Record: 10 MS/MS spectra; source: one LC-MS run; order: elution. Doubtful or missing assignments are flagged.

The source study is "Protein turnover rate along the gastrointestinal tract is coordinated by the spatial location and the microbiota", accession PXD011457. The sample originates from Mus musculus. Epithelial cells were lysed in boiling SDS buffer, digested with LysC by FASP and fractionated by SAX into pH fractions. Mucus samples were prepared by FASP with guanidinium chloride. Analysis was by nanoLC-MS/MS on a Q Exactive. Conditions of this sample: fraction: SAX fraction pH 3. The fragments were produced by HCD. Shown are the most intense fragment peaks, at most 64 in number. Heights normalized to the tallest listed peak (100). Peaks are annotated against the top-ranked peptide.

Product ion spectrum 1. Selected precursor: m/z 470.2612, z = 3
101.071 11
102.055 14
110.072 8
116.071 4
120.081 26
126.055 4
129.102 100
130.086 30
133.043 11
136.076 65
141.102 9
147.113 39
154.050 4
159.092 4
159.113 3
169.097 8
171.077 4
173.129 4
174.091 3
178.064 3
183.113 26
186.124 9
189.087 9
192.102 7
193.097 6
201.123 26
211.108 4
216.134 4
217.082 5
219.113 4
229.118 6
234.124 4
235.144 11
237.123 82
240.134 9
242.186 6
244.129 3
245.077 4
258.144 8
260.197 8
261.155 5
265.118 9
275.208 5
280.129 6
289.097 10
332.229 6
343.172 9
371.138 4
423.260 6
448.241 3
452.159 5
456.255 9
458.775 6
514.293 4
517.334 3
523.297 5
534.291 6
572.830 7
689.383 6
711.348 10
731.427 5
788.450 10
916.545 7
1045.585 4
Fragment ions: 102.055 (imm E); 129.102 (y1-H2O); 130.086 (y1-NH3); 136.076 (imm Y); 147.113 (y1); 237.123 (a2); 265.118 (b2); 275.208 (y2); 458.775 (y7++); 514.293 (y8-H2O++); 517.334 (y4); 523.297 (y8++); 572.830 (y9++); 689.383 (y5); 788.450 (y6); 916.545 (y7); 1045.585 (y8)
Rank 1: TYVEKVD[+57.0215]ELKK [60%]; alternatively TYVEKVDELK[+57.0215]K [10%]
Neutral mass: 1407.762 Da

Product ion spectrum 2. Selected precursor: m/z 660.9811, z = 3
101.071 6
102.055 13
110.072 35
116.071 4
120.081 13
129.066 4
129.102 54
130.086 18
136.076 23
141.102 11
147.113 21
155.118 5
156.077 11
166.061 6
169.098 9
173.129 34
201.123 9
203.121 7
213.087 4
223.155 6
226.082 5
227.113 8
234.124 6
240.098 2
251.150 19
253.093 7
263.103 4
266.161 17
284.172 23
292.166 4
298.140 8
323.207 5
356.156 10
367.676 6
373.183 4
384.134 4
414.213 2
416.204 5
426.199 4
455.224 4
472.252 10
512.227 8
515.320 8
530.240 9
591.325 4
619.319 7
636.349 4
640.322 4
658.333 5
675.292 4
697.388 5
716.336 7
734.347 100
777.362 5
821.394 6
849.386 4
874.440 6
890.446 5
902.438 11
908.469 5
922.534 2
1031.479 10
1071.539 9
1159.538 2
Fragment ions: 101.071 (imm Q); 102.055 (imm E); 110.072 (imm H); 120.081 (imm F); 129.102 (y1-H2O); 130.086 (y1-NH3); 136.076 (imm Y); 141.102 (internal PA-CO); 147.113 (y1); 169.098 (internal PA); 213.087 (internal DP); 227.113 (b2-NH3); 253.093 (internal DH); 263.103 (internal FD); 266.161 (y2-H2O); 284.172 (y2); 292.166 (internal YK); 298.140 (internal PAE); 356.156 (b3-NH3); 367.676 (b6++); 373.183 (b3); 384.134 (internal MDH); 416.204 (b7++); 426.199 (internal PAEQ); 455.224 (b4-NH3); 472.252 (b4); 512.227 (y4-H2O); 530.240 (y4); 591.325 (a5); 619.319 (b5); 640.322 (y5-H2O); 658.333 (y5); 716.336 (b6-H2O); 734.347 (b6); 821.394 (y6); 874.440 (a8); 902.438 (b8); 1031.479 (b9); 1159.538 (b10)
Rank 1: SREVFDPAEQYKMDHK as its M+1 isotope [99%]
Elemental formula: C86H130N24O28S | Cleavages seen: 12 of 15 | Neutral mass: 1979.921 Da (M+1 peak)

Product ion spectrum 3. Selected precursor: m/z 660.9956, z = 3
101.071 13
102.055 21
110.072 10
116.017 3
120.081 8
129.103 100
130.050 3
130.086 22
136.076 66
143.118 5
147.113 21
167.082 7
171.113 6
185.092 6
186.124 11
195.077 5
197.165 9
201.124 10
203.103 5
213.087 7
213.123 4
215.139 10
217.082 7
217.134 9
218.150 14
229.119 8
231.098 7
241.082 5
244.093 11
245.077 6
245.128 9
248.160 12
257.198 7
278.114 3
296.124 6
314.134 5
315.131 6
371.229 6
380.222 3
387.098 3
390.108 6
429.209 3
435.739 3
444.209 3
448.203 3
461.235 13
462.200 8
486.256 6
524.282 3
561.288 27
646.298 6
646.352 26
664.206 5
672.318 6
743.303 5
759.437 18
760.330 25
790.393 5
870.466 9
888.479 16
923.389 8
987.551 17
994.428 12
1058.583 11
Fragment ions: 102.055 (imm E); 129.103 (y1-H2O); 130.086 (y1-NH3); 136.076 (imm Y); 143.118 (internal AV-CO); 147.113 (y1); 171.113 (internal AV); 186.124 (internal GK); 201.124 (y2-NH3); 217.082 (internal EN[+0.9840]-CO); 218.150 (y2); 229.119 (internal VE); 244.093 (internal NE); 245.077 (internal EN[+0.9840]); 278.114 (internal NY); 315.131 (b5-NH3++); 371.229 (b3); 380.222 (y7++); 390.108 (internal N[+0.9840]C[+57.0215]N); 429.209 (internal GKNE); 435.739 (y8-H2O++); 444.209 (y4-NH3); 461.235 (y4); 462.200 (b7++); 486.256 (b4); 646.352 (y6); 743.303 (b6-NH3); 759.437 (y7); 760.330 (b6); 870.466 (y8-H2O); 888.479 (y8); 923.389 (b7); 987.551 (y9); 994.428 (b8); 1058.583 (y10)
Rank 1: KIEN[+0.9840]C[+57.0215]NYAVELGKNEAK [95%]
Elemental formula: C84H137N23O30S | Cleavages seen: 11 of 16 | Neutral mass: 1979.965 Da

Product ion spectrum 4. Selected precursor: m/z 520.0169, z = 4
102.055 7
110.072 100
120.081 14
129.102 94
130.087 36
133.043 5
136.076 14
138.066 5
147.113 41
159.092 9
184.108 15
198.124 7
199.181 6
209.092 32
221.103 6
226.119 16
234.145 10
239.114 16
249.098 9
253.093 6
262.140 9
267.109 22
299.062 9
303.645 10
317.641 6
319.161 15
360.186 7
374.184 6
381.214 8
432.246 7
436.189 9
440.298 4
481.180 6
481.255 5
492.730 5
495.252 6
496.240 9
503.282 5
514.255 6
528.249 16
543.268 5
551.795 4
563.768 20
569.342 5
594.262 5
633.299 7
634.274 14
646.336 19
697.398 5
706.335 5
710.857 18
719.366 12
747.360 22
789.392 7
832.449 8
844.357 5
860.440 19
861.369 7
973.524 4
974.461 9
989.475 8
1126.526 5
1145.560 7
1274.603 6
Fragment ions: 110.072 (imm H); 120.081 (imm F); 129.102 (y1-H2O); 130.087 (y1-NH3); 133.043 (imm C(cam)); 136.076 (imm Y); 147.113 (y1); 226.119 (b2-NH3); 234.145 (y2); 381.214 (y3); 481.180 (internal NNHD); 495.252 (b8++); 496.240 (y4); 551.795 (b9++); 633.299 (y5); 634.274 (internal PRGYC[+57.0215]); 747.360 (internal PRGYC[+57.0215]L); 844.357 (y7-NH3); 974.461 (y8)
Rank 1: NKPRGYC[+57.0215]LIINNHDFSK as its M+1 isotope [99%]
Elemental formula: C91H142N28O26S | Cleavages seen: 7 of 16 | Neutral mass: 2076.038 Da (M+1 peak)

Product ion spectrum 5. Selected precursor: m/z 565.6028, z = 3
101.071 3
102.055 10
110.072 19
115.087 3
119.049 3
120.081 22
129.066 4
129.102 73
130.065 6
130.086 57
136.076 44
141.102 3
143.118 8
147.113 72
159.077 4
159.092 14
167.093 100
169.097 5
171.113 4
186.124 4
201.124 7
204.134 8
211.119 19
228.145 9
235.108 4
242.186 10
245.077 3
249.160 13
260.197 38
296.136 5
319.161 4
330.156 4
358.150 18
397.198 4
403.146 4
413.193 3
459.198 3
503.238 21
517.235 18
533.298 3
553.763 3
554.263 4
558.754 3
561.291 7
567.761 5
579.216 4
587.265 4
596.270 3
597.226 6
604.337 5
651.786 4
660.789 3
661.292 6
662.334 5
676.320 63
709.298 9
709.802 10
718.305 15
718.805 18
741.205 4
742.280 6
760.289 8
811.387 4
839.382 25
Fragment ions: 102.055 (imm E); 110.072 (imm H); 120.081 (imm F); 129.102 (y1-H2O); 130.086 (y1-NH3); 136.076 (imm Y); 147.113 (y1); 159.077 (internal TG); 159.092 (imm W); 211.119 (b2-NH3); 228.145 (b2); 242.186 (y2-H2O); 245.077 (internal ED); 260.197 (y2); 296.136 (internal H[+57.0215]T); 330.156 (internal YH[+57.0215]-CO); 358.150 (internal YH[+57.0215]); 397.198 (b3-NH3); 403.146 (internal TGED); 459.198 (internal YH[+57.0215]T); 517.235 (b7++); 533.298 (a4); 558.754 (b8-H2O++); 561.291 (b4); 567.761 (b8++); 587.265 (b9-H2O++); 596.270 (b9++); 651.786 (b10-H2O++); 660.789 (b10++); 662.334 (y6); 676.320 (b5); 709.298 (b11-H2O++); 709.802 (b11-H2O++ isotope); 718.305 (b11++); 718.805 (b11++ isotope); 811.387 (a6); 839.382 (b6)
Rank 1: ARWFDYH[+57.0215]TGEDIK [90%]
Elemental formula: C77H107N21O23 | Cleavages seen: 10 of 12 | Neutral mass: 1693.787 Da

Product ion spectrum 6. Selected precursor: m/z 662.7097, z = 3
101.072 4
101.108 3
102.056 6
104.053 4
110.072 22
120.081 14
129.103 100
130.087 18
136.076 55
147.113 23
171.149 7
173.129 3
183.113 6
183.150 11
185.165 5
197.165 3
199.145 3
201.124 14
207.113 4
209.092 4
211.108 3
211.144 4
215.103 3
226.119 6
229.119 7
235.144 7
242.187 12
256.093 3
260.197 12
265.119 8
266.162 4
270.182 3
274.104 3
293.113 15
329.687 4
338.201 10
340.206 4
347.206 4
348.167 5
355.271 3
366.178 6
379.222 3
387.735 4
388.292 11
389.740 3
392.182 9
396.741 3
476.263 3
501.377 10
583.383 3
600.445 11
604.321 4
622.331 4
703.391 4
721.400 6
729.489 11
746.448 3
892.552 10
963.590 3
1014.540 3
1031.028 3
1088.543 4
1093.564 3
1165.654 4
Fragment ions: 101.072 (imm Q); 101.108 (imm K); 102.056 (a1); 110.072 (imm H); 129.103 (y1-H2O); 130.087 (y1-NH3); 136.076 (imm Y); 147.113 (y1); 171.149 (internal VV-CO); 199.145 (internal VV); 201.124 (a2); 211.108 (b2-H2O); 215.103 (internal VD); 229.119 (b2); 242.187 (y2-H2O); 256.093 (internal DSA-H2O); 260.197 (y2); 265.119 (internal YE-CO); 266.162 (internal HK); 274.104 (internal DSA); 293.113 (internal YE); 348.167 (b3-H2O); 355.271 (internal IKL); 366.178 (b3); 388.292 (y3); 392.182 (internal YEV); 476.263 (b4-H2O); 501.377 (y4); 600.445 (y5); 604.321 (b5-H2O); 622.331 (b5); 703.391 (b6-H2O); 721.400 (b6); 729.489 (y6); 892.552 (y7); 963.590 (y8); 1093.564 (b10); 1165.654 (y10)
Rank 1: EVHKQVVDSAYEVIKLK as its M+1 isotope [99%]
Elemental formula: C90H149N23O27 | Cleavages seen: 13 of 16 | Neutral mass: 1985.107 Da (M+1 peak)

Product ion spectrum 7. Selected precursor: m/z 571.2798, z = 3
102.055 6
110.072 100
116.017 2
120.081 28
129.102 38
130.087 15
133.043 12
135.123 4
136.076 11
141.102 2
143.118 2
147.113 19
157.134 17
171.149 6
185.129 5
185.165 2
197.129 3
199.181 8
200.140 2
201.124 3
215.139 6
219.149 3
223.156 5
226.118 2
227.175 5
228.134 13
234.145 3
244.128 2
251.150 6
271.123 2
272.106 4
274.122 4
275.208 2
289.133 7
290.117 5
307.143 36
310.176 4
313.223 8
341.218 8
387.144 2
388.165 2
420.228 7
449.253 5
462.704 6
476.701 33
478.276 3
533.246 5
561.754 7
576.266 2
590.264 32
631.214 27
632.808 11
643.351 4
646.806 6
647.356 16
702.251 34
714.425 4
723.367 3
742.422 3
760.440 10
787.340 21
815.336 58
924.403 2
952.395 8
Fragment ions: 102.055 (imm E); 110.072 (imm H); 116.017 (a1); 129.102 (y1-H2O); 130.087 (y1-NH3); 133.043 (imm C(cam)); 147.113 (y1); 157.134 (internal AI-CO); 185.129 (internal AI); 199.181 (internal LI-CO); 223.156 (internal IH-CO); 227.175 (internal LI); 228.134 (internal LGG); 251.150 (internal IH); 274.122 (internal IC[+57.0215]); 289.133 (y2-H2O); 290.117 (y2-NH3); 307.143 (y2); 341.218 (internal LGGL); 387.144 (b3); 420.228 (y3); 449.253 (y8++); 476.701 (b8++); 533.246 (b9++); 561.754 (b10++); 590.264 (b11++); 631.214 (b5); 646.806 (b12++); 647.356 (y6); 702.251 (b6); 760.440 (y7); 787.340 (a7); 815.336 (b7); 924.403 (a8); 952.395 (b8)
Rank 1: C[+39.9949]SREDAIHLGGLIC[+57.0215]K [70%]
Neutral mass: 1710.818 Da

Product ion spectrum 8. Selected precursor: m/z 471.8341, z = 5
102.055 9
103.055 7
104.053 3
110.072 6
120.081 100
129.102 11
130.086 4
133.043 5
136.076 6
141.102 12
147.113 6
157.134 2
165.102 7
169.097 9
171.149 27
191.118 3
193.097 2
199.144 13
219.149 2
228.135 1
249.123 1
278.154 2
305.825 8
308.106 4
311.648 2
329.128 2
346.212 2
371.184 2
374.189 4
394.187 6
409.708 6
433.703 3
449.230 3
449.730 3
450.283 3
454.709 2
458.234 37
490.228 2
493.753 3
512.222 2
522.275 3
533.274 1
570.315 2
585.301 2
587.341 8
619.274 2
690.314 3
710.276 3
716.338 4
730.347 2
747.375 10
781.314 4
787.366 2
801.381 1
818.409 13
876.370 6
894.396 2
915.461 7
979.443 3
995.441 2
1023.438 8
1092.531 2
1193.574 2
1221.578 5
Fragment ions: 102.055 (imm E); 104.053 (imm M); 110.072 (imm H); 120.081 (imm F); 129.102 (y1-H2O); 130.086 (y1-NH3); 133.043 (imm C(cam)); 141.102 (internal AP-CO); 147.113 (y1); 169.097 (internal AP); 171.149 (a2); 199.144 (b2); 305.825 (y7+++); 308.106 (internal FC[+57.0215]); 329.128 (internal PAC[+57.0215]); 346.212 (b3); 374.189 (y5++); 409.708 (y6++); 450.283 (y3); 454.709 (b7++); 458.234 (y7++); 490.228 (b8++); 493.753 (y8++); 570.315 (y4-NH3); 587.341 (y4); 619.274 (b5-H2O); 730.347 (y5-NH3); 747.375 (y5); 801.381 (y6-NH3); 818.409 (y6); 915.461 (y7); 979.443 (b8); 1092.531 (b9); 1193.574 (a10); 1221.578 (b10)
Rank 1: VVFC[+57.0215]MDRALEFAPAC[+57.0215]HRFK as its M+1 isotope [99%]
Elemental formula: C105H160N30O26S3 | Cleavages seen: 13 of 18 | Neutral mass: 2354.134 Da (M+1 peak)

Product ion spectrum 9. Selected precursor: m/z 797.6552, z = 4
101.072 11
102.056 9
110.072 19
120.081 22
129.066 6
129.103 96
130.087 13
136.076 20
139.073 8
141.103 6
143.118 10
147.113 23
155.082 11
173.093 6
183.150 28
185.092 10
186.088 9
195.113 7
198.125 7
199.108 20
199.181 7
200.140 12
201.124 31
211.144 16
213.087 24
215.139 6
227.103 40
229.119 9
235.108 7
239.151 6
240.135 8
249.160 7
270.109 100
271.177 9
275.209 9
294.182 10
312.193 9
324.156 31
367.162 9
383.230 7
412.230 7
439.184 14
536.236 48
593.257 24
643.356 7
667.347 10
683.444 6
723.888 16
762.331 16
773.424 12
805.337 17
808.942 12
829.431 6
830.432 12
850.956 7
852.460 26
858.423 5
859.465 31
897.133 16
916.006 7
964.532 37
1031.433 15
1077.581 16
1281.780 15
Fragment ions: 101.072 (imm Q); 102.056 (imm E); 129.103 (y1-H2O); 130.087 (y1-NH3); 147.113 (y1); 201.124 (a2); 229.119 (b2); 270.109 (internal PGD); 275.209 (y2); 294.182 (internal PLT-H2O); 312.193 (internal PLT); 324.156 (internal PPE); 367.162 (internal PGDP); 383.230 (internal PLTA); 439.184 (internal DPPE); 536.236 (internal PPEPD); 593.257 (internal PGDPPE); 643.356 (y19+++); 667.347 (y13++); 723.888 (y14++); 773.424 (y15++); 808.942 (y16++); 850.956 (y17-NH3++); 859.465 (y17++); 897.133 (y26+++); 916.006 (y18++); 964.532 (y19++); 1077.581 (y21++)
Rank 1: DLPGDPPEPDPEPLTAVLSGRSAGASEQQKK as its M+1 isotope [90%]
Elemental formula: C136H220N38O50 | Cleavages seen: 12 of 30 | Neutral mass: 3186.592 Da (M+1 peak)

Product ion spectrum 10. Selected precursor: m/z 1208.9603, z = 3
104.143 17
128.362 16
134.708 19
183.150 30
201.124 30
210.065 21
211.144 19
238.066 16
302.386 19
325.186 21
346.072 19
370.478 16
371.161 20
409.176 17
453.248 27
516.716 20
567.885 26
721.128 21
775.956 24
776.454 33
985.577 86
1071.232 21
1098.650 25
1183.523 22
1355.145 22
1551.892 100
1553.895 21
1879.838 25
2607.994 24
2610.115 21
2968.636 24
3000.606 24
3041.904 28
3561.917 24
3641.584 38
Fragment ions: 201.124 (a2); 325.186 (internal PIN); 453.248 (internal PINQ); 775.956 (y14++); 776.454 (y14++ isotope); 985.577 (y9); 1098.650 (y10); 1355.145 (b25++)
Rank 1: EVESVTPEHC[+57.0215]IFASNTSALPINQIAAVSKRPEK as its M+2 isotope [50%]; alternatively EVESVTPEHC[+57.0215]IFASNTSALPIN[+0.9840]QIAAVSKRPEK as its M+1 isotope [5%]
Neutral mass: 3623.859 Da (M+2 peak)